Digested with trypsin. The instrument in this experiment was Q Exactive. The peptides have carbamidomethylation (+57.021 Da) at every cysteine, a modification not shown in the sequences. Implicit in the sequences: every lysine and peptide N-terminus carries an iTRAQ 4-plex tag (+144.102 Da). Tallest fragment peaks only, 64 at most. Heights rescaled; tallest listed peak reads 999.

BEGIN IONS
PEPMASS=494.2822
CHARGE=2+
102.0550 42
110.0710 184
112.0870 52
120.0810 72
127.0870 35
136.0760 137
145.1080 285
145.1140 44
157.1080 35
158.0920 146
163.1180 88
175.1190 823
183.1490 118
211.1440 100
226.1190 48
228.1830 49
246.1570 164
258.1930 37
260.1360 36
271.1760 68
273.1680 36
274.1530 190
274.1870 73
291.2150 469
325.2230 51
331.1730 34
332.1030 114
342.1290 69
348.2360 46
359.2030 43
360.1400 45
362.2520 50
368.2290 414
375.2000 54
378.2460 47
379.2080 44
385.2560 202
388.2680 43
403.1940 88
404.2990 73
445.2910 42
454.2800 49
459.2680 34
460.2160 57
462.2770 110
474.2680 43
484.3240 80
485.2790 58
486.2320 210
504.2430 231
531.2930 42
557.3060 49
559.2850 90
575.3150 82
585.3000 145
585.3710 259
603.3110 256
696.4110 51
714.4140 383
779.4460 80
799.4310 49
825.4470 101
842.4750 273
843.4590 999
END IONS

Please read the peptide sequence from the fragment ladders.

From precursor m/z 494.2822 and charge 2+, the neutral mass comes to 986.550 Da.

y series, C-terminal end first, starting from the mass of water plus a proton (19.018):
y1 175.1190: +156.1012 = R
y3 385.2560: +210.1370 = perhaps L/I + P (order unknown)
y4 484.3240: +99.0680 = V
y5 585.3710: +101.0470 = T
y6 714.4140: +129.0430 = E
From the last y ion to the intact peptide (MH+): 273.14 = E with the terminal +144.10

b ladder (N-terminus first), start = proton (1.007):
b1 274.1530: +273.1457 = E with the terminal +144.10
b2 403.1940: +129.0410 = E
b3 504.2430: +101.0490 = T
b4 603.3110: +99.0680 = V
Difference between MH+ less water and the last b ion: 366.24 = an unassigned stretch

Sequence with mass gaps: EETV[210.1370 Da]R.

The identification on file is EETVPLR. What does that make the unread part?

PL accounts for the 210.1370 gap (calc. 210.137).
Calculated mass 986.552 Da; observed 986.550 Da.

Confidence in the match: secure
Assignments:
- 175.1190: y1
- 385.2560: y3
- 484.3240: y4
- 585.3710: y5
- 714.4140: y6
- 274.1530: b1
- 403.1940: b2
- 504.2430: b3
- 603.3110: b4
- 157.1080: y1-H2O
- 158.0920: y1-NH3
- 271.1760: y2-NH3
- 368.2290: y3-NH3
- 696.4110: y6-H2O
- 486.2320: b3-H2O
- 585.3000: b4-H2O
- 246.1570: a1
- 375.2000: a2
- 575.3150: a4
- 485.2790: p-H2O++
- 183.1490: int(PL-CO)
- 211.1440: int(PL)
- 102.0550: imm(E)
- 112.0870: imm(R-NH3)
- 145.1080: intact tag